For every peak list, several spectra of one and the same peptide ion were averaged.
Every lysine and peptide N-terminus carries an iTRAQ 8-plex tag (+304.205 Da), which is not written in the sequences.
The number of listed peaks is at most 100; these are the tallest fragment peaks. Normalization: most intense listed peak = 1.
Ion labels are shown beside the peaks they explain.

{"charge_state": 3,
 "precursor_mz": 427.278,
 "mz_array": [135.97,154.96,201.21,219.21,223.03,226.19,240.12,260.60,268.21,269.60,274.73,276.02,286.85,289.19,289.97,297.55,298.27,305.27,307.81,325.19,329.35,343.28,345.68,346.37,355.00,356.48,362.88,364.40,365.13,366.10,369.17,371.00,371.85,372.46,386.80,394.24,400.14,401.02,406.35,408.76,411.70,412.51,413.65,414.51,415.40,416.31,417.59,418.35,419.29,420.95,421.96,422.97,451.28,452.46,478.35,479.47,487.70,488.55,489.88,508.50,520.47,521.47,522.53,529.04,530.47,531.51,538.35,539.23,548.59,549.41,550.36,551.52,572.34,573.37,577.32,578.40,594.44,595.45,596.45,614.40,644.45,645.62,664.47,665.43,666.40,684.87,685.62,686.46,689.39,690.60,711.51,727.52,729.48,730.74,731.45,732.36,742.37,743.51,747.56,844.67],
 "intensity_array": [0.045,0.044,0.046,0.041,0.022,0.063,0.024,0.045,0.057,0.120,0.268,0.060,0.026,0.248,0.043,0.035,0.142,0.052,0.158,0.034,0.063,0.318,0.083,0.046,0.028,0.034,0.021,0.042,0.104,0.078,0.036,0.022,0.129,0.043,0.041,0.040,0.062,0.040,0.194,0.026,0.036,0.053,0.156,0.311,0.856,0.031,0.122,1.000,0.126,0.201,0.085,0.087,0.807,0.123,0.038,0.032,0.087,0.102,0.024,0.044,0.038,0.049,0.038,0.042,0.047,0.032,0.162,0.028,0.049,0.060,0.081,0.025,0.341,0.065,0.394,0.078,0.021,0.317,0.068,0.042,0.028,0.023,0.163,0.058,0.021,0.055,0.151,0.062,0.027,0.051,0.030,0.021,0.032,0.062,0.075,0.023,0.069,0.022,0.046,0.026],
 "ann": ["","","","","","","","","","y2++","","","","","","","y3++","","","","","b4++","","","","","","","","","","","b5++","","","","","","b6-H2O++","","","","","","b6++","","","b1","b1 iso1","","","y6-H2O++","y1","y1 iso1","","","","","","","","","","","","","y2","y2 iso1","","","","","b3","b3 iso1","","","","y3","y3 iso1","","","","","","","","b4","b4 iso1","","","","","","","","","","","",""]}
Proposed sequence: LPGLGSK, probable, 95%
Formula: C44[13C]14H102N14[15N]2O15 | Matched intensity: 49%

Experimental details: The specimen is from Arabidopsis thaliana. Fragmented using CID. Fragment m/z values are accurate only to about 0.5.